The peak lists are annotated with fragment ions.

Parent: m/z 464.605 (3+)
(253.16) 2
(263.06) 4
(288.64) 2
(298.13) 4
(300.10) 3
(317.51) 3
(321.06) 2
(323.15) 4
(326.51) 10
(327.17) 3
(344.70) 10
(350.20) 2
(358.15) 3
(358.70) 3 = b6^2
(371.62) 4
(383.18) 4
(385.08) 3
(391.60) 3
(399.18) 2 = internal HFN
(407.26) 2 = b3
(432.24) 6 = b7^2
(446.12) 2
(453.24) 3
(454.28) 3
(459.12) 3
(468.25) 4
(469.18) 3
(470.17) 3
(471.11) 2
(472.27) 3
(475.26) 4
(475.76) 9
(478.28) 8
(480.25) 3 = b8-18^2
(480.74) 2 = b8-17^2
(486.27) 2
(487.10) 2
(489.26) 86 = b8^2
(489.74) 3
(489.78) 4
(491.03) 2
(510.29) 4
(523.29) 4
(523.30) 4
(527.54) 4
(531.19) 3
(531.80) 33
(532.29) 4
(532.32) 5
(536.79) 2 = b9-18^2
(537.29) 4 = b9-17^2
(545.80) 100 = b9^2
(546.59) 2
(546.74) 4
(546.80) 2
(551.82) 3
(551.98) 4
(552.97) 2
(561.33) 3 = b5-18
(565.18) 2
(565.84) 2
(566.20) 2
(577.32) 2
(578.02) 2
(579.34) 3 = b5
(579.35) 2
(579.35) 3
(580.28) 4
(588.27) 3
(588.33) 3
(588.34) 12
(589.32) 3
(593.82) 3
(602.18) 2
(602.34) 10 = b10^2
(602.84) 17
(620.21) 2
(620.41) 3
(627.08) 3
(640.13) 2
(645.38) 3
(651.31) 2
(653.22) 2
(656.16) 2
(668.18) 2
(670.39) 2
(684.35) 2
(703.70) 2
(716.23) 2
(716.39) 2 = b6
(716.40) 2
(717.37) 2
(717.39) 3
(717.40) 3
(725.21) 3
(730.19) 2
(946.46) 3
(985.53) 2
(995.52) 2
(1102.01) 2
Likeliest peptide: RHLATHFNLLIG, confident
Explained intensity: 42%
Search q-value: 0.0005
Precursor neutral mass: 1390.793 Da
Order not shown by the fragments: R1-L3, A4-T5, I11-G12

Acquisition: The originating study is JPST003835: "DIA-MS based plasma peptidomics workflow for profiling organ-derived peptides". Sample source (organism): Mus musculus. Experimental condition: material: liver; extract: endogenous peptide extract. Protease: none. The peptides were measured on timsTOF HT.